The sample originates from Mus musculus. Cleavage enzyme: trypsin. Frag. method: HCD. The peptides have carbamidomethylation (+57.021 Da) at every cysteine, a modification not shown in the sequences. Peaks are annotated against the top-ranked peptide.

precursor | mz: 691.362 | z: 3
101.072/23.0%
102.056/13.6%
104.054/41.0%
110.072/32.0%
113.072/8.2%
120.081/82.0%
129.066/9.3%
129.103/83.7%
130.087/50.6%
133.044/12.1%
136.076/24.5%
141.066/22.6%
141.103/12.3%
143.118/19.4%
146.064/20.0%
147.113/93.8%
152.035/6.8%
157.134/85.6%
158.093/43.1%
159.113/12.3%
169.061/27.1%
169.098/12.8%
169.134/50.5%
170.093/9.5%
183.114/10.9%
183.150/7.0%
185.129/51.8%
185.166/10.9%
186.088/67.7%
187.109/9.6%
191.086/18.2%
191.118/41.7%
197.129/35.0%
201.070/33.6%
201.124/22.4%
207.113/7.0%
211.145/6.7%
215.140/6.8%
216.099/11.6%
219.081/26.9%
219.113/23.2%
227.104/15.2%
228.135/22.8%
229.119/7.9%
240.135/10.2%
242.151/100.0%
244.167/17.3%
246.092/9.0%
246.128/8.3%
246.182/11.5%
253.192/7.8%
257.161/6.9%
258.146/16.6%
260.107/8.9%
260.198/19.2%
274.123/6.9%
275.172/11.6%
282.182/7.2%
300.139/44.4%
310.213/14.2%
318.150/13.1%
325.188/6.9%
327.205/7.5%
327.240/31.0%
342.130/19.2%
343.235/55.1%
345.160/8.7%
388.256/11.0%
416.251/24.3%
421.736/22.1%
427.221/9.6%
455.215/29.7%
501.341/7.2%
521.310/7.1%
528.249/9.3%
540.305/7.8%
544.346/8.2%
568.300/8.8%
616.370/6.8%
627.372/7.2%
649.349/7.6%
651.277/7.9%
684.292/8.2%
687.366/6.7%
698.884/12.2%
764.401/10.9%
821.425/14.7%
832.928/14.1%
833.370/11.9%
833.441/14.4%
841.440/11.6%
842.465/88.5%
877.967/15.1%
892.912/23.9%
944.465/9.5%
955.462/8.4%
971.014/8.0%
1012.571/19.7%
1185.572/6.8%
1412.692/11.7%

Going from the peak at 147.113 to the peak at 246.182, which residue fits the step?
Here the gap is 99.069, a match for valine (V) with its residue mass of 99.068.

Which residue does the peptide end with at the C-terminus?
Lysine, K.

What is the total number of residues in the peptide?
Residues: 19.

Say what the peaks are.
y1+ +K at 147.113, y2+ +V at 246.182, y3+ +P at 343.235, y6+ +NTE at 687.366, y8+ +PG at 841.440, y12++ at 649.349, y13++ +V at 698.884, y14++ +M at 764.401, y15++ +N at 821.425, y16++ +L at 877.967, y18++ +SV at 971.014, b2+ +MS at 219.081, b3+ +V at 318.150, y1-H2O+ at 129.103, y1-NH3+ at 130.087, b2-H2O+ at 201.070, b3-H2O+ at 300.139, b5-NH3+ at 528.249, b9-NH3+ at 944.465, a2+ at 191.086, internal VLN at 327.205, internal NMV at 345.160, internal TEPV at 427.221, E immonium at 102.056, M immonium at 104.054

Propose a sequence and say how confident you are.
MSVLNMVVSRNPGNTEPVK 99%

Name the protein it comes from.
Pre-rRNA-processing protein TSR1 homolog (Tsr1, Q5SWD9), residues 590 to 608.

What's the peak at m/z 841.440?
The m/z 841.440 peak is y8+, meaning the last 8 residues (PGNTEPVK), charge 1+.

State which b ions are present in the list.
b2 and b3.

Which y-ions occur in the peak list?
y1, y2, y3, y6, y8, y12, y13, y14, y15, y16 and y18.